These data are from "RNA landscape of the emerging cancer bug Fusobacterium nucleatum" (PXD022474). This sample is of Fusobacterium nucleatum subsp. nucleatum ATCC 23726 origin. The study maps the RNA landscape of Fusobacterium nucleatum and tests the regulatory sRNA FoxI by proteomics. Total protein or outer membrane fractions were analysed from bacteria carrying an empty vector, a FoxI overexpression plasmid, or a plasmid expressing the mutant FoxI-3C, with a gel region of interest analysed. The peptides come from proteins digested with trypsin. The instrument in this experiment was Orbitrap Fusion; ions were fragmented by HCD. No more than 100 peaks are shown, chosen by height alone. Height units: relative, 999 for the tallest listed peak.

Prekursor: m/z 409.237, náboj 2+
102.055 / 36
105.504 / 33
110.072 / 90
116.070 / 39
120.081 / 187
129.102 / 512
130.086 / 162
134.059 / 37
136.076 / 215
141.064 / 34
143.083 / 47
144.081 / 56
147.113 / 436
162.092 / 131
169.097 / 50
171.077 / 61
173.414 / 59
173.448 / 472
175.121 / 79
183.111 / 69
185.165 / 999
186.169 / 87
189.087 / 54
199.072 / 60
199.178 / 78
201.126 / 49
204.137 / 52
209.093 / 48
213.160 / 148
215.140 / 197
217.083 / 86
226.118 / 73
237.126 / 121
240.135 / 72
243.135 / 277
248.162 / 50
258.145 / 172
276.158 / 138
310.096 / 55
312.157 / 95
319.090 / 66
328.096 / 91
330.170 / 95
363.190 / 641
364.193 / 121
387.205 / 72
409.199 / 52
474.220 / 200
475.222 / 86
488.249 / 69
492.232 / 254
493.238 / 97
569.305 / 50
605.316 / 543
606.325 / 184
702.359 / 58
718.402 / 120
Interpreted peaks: imm. E (102.055) | y1-H2O (129.102) | y1-NH3 (130.086) | y1 (147.113) | a2 (185.165) | a2+i (186.169) | int. ES-CO (189.087) | int. ES-H2O (199.072) | b2 (213.160) | int. IE-CO (215.140) | int. ES (217.083) | int. IE (243.135) | y2-H2O (258.145) | y2 (276.158) | int. IES-H2O (312.157) | int. IES (330.170) | y3 (363.190) | y3+i (364.193) | y4-H2O (474.220) | y4-H2O+i (475.222) | y4 (492.232) | y4+i (493.238) | y5 (605.316) | y5+i (606.325) | y6 (718.402)
Peptide: VIIESEK (99%)
Monoisotopic mass: 816.4593 Da
Bond coverage: 6 of 6
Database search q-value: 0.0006
From protein: POTRA domain protein, ShlB-type (tpsB2, D5RCX9)
Organism: Fusobacterium nucleatum
Observed mass: 816.459 Da
Residues the ladder does not order: none